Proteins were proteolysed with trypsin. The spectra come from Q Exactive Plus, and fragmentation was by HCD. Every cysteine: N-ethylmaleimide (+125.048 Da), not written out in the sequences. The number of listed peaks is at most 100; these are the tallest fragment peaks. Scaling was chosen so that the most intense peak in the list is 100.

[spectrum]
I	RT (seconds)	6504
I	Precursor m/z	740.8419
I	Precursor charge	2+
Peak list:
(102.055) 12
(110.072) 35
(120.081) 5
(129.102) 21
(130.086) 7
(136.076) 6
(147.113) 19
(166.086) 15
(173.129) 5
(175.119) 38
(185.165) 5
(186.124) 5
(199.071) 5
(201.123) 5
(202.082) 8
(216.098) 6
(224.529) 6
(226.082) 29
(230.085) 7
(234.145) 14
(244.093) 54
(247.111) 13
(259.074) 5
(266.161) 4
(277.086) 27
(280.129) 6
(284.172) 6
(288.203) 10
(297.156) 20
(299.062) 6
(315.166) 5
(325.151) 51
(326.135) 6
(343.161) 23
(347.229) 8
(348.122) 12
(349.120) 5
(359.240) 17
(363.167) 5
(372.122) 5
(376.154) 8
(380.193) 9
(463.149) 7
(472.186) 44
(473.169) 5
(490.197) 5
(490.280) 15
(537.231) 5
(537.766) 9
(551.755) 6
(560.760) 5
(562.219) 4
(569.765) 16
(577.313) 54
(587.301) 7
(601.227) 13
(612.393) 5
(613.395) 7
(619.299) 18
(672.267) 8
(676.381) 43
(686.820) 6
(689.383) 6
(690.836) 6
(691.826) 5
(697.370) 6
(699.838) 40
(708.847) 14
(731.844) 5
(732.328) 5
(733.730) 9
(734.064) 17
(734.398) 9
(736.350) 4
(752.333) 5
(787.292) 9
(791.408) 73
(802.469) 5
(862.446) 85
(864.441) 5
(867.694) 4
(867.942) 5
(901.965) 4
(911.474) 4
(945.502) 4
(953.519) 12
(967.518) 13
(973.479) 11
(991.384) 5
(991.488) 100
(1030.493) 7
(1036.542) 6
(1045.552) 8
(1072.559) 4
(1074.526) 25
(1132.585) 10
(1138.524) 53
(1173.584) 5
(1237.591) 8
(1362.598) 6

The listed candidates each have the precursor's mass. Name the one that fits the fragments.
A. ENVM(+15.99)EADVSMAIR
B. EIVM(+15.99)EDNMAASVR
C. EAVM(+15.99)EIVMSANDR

A, sequence ENVM(+15.99)EADVSMAIR.

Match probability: 99%
Identified fragments:
ion	m/z
a1	102.055
y1	175.119
a2	216.098
b2-H2O	226.082
b2	244.093
int. VM(+15.99)	247.111
int. M(+15.99)E-H2O	259.074
int. M(+15.99)E	277.086
y2	288.203
a3	315.166
b3-H2O	325.151
b3-NH3	326.135
b3	343.161
int. M(+15.99)EA	348.122
y3	359.240
int. VM(+15.99)E	376.154
int. M(+15.99)EAD	463.149
b4-H2O	472.186
b4-NH3	473.169
b4	490.197
y4	490.280
y10-CH4SO 2+	537.766
y10-H2O 2+	560.760
y10 2+	569.765
y5	577.313
y11-CH4SO 2+	587.301
b5-H2O	601.227
y11 2+	619.299
b6-H2O	672.267
y6	676.381
p-CH4SO 2+	708.847
p-NH3 2+	732.328
b7-H2O	787.292
y7	791.408
y8	862.446
y9-H2O	973.479
y9	991.488
y10-CH4SO	1074.526
y10	1138.524
y11	1237.591